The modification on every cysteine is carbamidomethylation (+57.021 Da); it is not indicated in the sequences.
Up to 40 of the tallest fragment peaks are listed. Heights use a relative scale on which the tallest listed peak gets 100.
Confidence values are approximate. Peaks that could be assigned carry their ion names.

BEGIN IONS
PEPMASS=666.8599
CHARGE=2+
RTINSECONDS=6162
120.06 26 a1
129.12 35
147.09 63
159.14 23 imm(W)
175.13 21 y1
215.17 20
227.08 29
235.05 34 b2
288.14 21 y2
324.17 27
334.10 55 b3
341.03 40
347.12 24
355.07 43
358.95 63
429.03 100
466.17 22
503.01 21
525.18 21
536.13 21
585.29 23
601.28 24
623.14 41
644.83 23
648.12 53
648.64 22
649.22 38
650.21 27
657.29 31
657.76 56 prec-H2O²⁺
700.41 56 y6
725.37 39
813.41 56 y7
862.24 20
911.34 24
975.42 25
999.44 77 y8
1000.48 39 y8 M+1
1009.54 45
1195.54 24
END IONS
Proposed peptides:
  M[Oxidation]SVWLQQGVLR - very strong
Modified residues: oxidation on M1
Molecular formula: C59H97N17O16S
Explained intensity: 32%
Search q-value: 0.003
Order not shown by the fragments: M1-S2, Q6-V9

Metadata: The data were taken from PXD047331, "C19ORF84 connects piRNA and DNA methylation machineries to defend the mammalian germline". Source organism: Mus musculus. The sample was digested using trypsin. Spectra from Orbitrap Fusion Lumos, fragmentation method HCD. Fragment m/z values are accurate only to about 0.5.